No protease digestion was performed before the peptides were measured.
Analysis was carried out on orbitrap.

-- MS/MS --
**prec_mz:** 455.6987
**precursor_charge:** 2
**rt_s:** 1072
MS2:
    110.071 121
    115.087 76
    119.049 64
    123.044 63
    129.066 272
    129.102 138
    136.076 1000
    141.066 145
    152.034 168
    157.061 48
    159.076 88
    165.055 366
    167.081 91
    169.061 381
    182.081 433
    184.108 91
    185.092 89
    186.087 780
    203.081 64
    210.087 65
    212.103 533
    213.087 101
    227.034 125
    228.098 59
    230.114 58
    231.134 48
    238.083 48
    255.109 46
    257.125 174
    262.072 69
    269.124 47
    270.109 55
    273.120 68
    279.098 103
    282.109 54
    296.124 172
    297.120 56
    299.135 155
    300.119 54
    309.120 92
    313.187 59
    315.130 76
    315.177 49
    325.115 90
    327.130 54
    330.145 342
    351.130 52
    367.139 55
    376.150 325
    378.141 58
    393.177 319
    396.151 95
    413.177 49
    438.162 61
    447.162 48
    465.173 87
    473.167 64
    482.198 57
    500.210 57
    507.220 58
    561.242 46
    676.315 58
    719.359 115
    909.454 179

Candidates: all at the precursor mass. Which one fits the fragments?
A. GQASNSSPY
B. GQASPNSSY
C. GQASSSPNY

Answer: C
b and y ions matched in the spectrum: 3 for A, 3 for B and 5 for C.

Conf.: high, 99%
Assignments: y1 182.081, y2 296.124, y3 393.177, b2 186.087, b3 257.125, y2-NH3 279.098, y3-NH3 376.150, b2-NH3 169.061, b4-NH3 327.130, b5-H2O 413.177, b6-H2O 500.210, int(AS-H2O) 141.066, int(AS) 159.076, int(SP-H2O) 167.081, int(PN-CO) 184.108, int(SP) 185.092, int(PN) 212.103, int(SPN) 299.135, Y immonium 136.076